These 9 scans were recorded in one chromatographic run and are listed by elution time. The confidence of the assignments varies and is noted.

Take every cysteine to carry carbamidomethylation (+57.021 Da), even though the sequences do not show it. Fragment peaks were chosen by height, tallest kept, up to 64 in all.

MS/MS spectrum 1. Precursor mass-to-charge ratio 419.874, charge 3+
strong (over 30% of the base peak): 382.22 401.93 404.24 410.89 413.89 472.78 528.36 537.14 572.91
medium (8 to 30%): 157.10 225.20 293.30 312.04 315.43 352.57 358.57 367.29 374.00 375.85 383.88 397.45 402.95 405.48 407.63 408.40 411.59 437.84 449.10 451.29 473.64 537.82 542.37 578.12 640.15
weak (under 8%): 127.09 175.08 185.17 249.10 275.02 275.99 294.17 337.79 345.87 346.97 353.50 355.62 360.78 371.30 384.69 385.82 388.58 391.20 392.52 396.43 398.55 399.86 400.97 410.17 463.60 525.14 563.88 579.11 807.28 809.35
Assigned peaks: 175.08 (y1); 312.04 (y2); 449.10 (y3); 225.20 (y3^2+); 578.12 (y4); 375.85 (y6^2+); 807.28 (y7); 404.24 (y7^2+); 472.78 (y8^2+); 537.14 (y9^2+); 358.57 (y9^3+); 572.91 (y10^2+); 382.22 (y10^3+); 185.17 (b2); 451.29 (b4); 809.35 (b8); 542.37 (b10^2+); 157.10 (a2 or y1-H2O); 413.89 (precursor-H2O^3+)
Likeliest peptide: LAEHGATEHHR, 0.99
From protein: Ribonuclease HII (rnhB, Q8X8X6)
Residues the ladder does not order: A6-T7

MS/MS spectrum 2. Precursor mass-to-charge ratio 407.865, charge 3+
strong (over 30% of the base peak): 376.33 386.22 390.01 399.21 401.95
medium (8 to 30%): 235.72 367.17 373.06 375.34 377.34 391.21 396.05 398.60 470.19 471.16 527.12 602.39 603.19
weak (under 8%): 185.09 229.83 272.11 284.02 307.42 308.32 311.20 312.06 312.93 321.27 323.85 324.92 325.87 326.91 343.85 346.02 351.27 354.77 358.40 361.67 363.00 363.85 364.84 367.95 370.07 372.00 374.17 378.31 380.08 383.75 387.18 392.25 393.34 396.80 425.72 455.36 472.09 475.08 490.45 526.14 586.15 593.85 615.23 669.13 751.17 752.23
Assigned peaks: 376.33 (y6^2+); 470.19 (b8^2+); 401.95 (precursor-H2O^3+)
Likeliest peptide: QNDLQAMHHK, 0.75

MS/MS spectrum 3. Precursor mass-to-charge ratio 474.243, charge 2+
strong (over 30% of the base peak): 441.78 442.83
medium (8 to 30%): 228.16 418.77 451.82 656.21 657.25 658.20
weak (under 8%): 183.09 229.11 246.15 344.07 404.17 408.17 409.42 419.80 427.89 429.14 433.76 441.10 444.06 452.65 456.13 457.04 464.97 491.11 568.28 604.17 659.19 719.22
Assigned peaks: 491.11 (y5); 719.22 (y7); 228.16 (y2-H2O)
Likeliest peptide: LDDLSTGAR, 0.90
From protein: Hydrogenase-2 operon protein HybA (hybA, P0AAJ9)
Residues the ladder does not order: L1-D2, D3-L4, S5-R9

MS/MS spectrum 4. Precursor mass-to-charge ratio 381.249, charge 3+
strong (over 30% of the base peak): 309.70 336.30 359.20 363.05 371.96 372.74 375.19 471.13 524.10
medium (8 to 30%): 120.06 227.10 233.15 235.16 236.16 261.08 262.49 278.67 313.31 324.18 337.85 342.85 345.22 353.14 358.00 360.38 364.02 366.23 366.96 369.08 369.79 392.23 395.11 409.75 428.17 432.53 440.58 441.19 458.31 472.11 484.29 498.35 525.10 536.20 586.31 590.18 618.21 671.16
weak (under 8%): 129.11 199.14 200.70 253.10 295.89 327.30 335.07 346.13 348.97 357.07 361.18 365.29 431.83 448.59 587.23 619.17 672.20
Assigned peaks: 359.20 (y3); 458.31 (y4); 586.31 (y5); 358.00 (y6^2+); 428.17 (b4); 278.67 (b5^2+); 342.85 (b6^2+); 392.23 (b7^2+); 129.11 (y1-H2O); 498.35 (b9^2+ or y9-H2O^2+); 375.19 (precursor-H2O^3+); 587.23 (y5 13C)
Likeliest peptide: KVTVQQVLVK, 0.98
From protein: Adenine deaminase (ade, Q7A9L5)
Residues the ladder does not order: K1-V4, L8-K10

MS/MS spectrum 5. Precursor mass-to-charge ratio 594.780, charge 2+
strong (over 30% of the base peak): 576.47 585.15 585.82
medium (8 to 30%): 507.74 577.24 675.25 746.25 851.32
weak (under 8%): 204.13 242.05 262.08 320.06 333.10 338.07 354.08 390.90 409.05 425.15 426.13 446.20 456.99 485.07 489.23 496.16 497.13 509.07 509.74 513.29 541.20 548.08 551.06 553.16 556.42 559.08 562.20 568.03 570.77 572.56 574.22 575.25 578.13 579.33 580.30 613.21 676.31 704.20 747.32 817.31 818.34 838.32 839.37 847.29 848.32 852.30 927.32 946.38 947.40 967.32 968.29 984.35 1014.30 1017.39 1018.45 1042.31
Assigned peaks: 262.08 (y2); 489.23 (y4); 576.47 (y5); 704.20 (y6); 851.32 (y7); 507.74 (y8^2+); 338.07 (b3); 613.21 (b5); 927.32 (b8); 1042.31 (b9); 559.08 (y5-NH3); 320.06 (b3-H2O); 585.82 (precursor-H2O^2+); 852.30 (y7 13C)
Likeliest peptide: SSYFQSQVDK, 0.99
From protein: Hemolysin E (hlyE, Q9REB3)
Residues the ladder does not order: Q7-V8

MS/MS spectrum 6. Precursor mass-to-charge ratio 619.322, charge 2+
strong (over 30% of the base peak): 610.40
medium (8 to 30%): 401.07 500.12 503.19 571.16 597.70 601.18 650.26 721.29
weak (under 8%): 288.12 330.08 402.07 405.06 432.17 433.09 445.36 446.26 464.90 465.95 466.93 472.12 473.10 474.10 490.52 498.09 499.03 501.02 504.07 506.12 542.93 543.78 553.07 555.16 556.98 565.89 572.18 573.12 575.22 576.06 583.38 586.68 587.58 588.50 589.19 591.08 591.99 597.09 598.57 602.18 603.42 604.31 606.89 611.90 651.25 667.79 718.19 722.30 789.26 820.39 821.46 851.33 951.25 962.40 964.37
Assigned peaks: 432.17 (y4); 503.19 (y5); 650.26 (y6); 721.29 (y7); 820.39 (y8); 962.40 (y10); 330.08 (b3-NH3); 401.07 (b4-NH3); 500.12 (b5-NH3); 571.16 (b6-NH3); 718.19 (b7-NH3); 789.26 (b8-NH3); 964.37 (a10); 610.40 (precursor-H2O^2+); 402.07 (b4-NH3 13C); 501.02 (b5-NH3 13C); 504.07 (y5 13C); 572.18 (b6-NH3 13C); 651.25 (y6 13C); 722.30 (y7 13C); 821.46 (y8 13C)
Likeliest peptide: QM(ox)AAVAFASVAR, 0.99
From protein: Soluble lytic murein transglycosylase (slt, P0AGC4)
Residues the ladder does not order: Q1-M2, S9-R12

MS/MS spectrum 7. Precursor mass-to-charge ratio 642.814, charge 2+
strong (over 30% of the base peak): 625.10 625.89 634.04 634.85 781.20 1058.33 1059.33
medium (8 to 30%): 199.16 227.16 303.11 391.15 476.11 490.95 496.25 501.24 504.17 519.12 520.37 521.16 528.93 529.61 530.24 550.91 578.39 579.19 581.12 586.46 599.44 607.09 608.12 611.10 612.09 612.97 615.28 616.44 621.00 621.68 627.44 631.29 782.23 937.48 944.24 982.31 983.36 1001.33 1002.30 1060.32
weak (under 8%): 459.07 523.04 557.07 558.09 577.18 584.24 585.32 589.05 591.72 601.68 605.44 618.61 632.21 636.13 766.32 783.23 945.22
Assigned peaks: 303.11 (y2); 519.12 (y4); 781.20 (y6); 391.15 (y6^2+); 944.24 (y7); 1001.33 (y8); 501.24 (y8^2+); 1058.33 (y9); 529.61 (y9^2+); 227.16 (b2); 504.17 (b5); 766.32 (b7); 982.31 (b9); 577.18 (y10-H2O^2+); 199.16 (a2); 782.23 (y6 13C); 945.22 (y7 13C); 983.36 (b9 13C); 1002.30 (y8 13C)
Likeliest peptide: LIGGYFDTDQR, 0.99
From protein: Sialic acid transporter NanT (nanT, Q8X9G8)
Residues the ladder does not order: F6-D7, T8-D9, Q10-R11

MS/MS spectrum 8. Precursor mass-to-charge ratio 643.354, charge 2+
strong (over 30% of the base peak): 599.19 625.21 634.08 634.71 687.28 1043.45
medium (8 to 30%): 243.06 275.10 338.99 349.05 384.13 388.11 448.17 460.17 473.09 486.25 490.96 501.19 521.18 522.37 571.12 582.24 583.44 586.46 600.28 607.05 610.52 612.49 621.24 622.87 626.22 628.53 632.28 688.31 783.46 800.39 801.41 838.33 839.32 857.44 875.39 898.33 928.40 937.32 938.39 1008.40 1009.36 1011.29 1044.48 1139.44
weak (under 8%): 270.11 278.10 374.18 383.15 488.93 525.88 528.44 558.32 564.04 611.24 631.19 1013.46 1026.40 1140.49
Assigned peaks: 275.10 (y3); 388.11 (y4); 501.19 (y5); 687.28 (y7); 800.39 (y8); 928.40 (y9); 1043.45 (y10); 243.06 (b2); 486.25 (b4); 599.19 (b5); 898.33 (b8); 1011.29 (b9); 1139.44 (b11); 1026.40 (y10-NH3); 582.24 (b5-NH3); 571.12 (a5); 634.08 (precursor-H2O^2+); 600.28 (b5 13C); 688.31 (y7 13C); 801.41 (y8 13C); 1044.48 (y10 13C); 1140.49 (b11 13C)
Likeliest peptide: IEDQIGEILGAK, 0.99
From protein: Ethanolamine ammonia-lyase small subunit (eutC, Q8XEH3)
Residues the ladder does not order: I1-E2, G6-E7, G10-A11

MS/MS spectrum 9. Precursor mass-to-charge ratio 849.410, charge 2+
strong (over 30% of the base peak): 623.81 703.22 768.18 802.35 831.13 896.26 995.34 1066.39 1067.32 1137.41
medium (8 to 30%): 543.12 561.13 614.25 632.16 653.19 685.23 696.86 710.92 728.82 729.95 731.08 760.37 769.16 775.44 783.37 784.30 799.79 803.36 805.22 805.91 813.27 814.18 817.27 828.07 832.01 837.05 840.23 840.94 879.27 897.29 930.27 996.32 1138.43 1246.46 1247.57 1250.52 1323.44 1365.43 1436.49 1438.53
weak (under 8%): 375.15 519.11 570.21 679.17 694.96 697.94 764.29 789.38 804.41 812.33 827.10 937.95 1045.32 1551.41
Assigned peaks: 375.15 (y3); 653.19 (y5); 768.18 (y6); 896.26 (y7); 995.34 (y8); 1066.39 (y9); 1137.41 (y10); 1250.52 (y11); 1365.43 (y12); 561.13 (b6); 632.16 (b7); 703.22 (b8); 802.35 (b9); 930.27 (b10); 1045.32 (b11); 1323.44 (b13); 879.27 (y7-NH3); 543.12 (b6-H2O); 614.25 (b7-H2O); 685.23 (b8-H2O); 784.30 (b9-H2O); 1436.49 (y13 or b14); 840.23 (precursor-H2O^2+); 769.16 (y6 13C); 803.36 (b9 13C); 897.29 (y7 13C); 996.32 (y8 13C); 1067.32 (y9 13C); 1138.43 (y10 13C)
Likeliest peptide: GFGADLAAVQDDYISR, 0.99
From protein: Cardiolipin synthase A (clsA, Q8XCC6)
Residues the ladder does not order: G1-A4, D12-Y13, I14-R16

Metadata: The material is from Escherichia coli. Sample details: method: C18 nanoLC, Orbitrap Fusion Lumos, positive mode, DDA CID. The protease here was trypsin. Fragmentation by CID. Expect fragment mass errors of up to 0.5 m/z.